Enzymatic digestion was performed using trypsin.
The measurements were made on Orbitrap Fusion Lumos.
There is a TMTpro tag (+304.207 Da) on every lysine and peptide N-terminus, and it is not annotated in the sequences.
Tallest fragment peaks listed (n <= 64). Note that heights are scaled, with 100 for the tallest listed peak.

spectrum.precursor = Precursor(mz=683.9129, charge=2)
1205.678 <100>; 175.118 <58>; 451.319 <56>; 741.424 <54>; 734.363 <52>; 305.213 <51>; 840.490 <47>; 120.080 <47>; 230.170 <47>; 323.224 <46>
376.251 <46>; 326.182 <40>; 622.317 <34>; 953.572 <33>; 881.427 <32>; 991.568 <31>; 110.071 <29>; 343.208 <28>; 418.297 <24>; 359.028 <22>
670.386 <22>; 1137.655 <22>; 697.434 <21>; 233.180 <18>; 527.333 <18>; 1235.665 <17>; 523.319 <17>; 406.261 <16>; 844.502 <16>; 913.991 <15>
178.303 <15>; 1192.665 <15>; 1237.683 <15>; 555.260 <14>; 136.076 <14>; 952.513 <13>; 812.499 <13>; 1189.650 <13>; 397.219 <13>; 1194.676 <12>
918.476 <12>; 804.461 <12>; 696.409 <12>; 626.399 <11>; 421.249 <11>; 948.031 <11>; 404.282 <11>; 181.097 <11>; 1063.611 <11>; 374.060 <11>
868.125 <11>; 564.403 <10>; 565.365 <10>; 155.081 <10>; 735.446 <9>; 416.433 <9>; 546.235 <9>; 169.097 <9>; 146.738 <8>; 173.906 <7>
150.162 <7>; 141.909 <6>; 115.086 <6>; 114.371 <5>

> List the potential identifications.
AFFAVLAPAR
Confidence in the match: secure, 99%

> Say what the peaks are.
120.080 = imm(F), 175.118 = y_1, 305.213 = intact tag, 326.182 = y_3-NH3, 343.208 = y_3, 376.251 = b_1, 397.219 = y_4-NH3, 523.319 = b_2, 527.333 = y_5, 626.399 = y_6, 670.386 = b_3, 697.434 = y_7, 741.424 = b_4, 812.499 = a_5, 840.490 = b_5, 844.502 = y_8, 953.572 = b_6, 991.568 = y_9

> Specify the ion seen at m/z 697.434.
The ion at m/z 697.434 is y_7, corresponding to the last 7 residues (AVLAPAR), charge 1+.

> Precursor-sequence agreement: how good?
The m/z should be 683.9119 in theory, so the error is +1.4 ppm.